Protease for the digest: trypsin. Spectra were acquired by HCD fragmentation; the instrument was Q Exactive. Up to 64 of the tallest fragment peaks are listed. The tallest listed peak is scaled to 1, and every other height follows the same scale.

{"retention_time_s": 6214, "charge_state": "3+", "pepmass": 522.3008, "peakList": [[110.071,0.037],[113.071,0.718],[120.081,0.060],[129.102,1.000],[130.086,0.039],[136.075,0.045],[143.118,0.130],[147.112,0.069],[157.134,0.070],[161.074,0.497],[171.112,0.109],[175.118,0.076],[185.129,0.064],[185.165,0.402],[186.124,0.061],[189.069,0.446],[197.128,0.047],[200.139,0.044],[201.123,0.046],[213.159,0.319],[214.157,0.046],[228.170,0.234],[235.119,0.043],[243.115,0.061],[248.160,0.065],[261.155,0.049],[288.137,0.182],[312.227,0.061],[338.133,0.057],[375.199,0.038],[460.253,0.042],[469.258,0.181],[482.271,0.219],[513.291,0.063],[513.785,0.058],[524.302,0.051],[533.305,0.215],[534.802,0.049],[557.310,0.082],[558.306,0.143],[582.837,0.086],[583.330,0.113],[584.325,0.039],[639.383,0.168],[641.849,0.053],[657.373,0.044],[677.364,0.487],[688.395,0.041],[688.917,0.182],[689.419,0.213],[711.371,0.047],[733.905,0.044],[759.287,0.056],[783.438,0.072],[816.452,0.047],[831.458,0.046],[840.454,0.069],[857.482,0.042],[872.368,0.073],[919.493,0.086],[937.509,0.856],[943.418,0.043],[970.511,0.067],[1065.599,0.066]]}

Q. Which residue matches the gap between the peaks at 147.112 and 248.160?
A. A residue mass of 101.048, that of threonine (T), matches the observed gap of 101.048.

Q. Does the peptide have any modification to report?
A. No modifications to list.

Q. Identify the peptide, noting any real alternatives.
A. GMVLVKPGSITPHTK
Reliability: 99%

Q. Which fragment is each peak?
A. 110.07 imm H, 129.10 y1-H2O, 130.09 y1-NH3, 147.11 y1, 161.07 a2, 185.17 int. VL-CO, 189.07 b2, 201.12 int. SI, 213.16 int. VL, 228.17 int. VK, 235.12 int. PH, 248.16 y2, 288.14 b3, 312.23 int. VLV, 460.25 y9-H2O++, 469.26 y9++, 482.27 y4, 524.30 y10-H2O++, 533.31 y10++, 582.84 y11++, 639.38 y12++, 688.92 y13++, 689.42 y13++ isotope, 783.44 y7, 840.45 y8, 919.49 y9-H2O, 937.51 y9, 1065.60 y10

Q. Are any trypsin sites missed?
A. It has none.